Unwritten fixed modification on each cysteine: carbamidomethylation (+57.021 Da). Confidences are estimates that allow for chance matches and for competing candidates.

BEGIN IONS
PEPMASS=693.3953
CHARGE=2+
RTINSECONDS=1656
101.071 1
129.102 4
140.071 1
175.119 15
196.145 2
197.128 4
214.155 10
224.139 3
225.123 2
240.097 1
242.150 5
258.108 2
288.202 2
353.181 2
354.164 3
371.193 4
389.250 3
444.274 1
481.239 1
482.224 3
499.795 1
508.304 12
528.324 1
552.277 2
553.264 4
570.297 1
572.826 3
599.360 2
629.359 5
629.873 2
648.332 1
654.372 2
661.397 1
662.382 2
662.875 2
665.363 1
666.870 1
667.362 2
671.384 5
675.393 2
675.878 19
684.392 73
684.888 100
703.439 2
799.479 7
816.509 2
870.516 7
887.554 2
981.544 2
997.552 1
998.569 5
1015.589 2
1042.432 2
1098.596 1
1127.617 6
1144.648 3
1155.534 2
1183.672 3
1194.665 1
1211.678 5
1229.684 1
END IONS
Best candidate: QLEQALSARTLR
Est. probability: 0.99
Elemental formula: C58H104N20O19
Precursor error: -1.9 ppm
Backbone bonds with an ion: 8 of 11
Residues whose order the peaks leave open: L6-R9
Peak assignments: [(175.119, "y1"), (288.202, "y2"), (389.250, "y3"), (816.509, "y7"), (887.554, "y8"), (444.274, "y8(2+)"), (1015.589, "y9"), (508.304, "y9(2+)"), (1144.648, "y10"), (572.826, "y10(2+)"), (629.359, "y11(2+)"), (242.150, "b2"), (371.193, "b3"), (570.297, "b5"), (997.552, "b9"), (1098.596, "b10"), (1211.678, "b11"), (528.324, "y4-17"), (599.360, "y5-17"), (799.479, "y7-17"), (870.516, "y8-17"), (998.569, "y9-17"), (499.795, "y9-17(2+)"), (1127.617, "y10-17"), (224.139, "b2-18"), (225.123, "b2-17"), (353.181, "b3-18"), (354.164, "b3-17"), (481.239, "b4-18"), (482.224, "b4-17"), (552.277, "b5-18"), (553.264, "b5-17"), (665.363, "b6-18"), (1194.665, "b11-17"), (101.071, "a1"), (214.155, "a2"), (1183.672, "a11"), (684.392, "prec-18(2+)"), (684.888, "prec-17(2+)"), (240.097, "internal EQ-18"), (258.108, "internal EQ")]

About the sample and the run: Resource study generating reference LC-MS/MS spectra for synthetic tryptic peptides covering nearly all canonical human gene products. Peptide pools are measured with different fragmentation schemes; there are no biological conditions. Recorded for this sample: run type: standard. Acquired with HCD fragmentation. Origin: chemical peptide synthesis.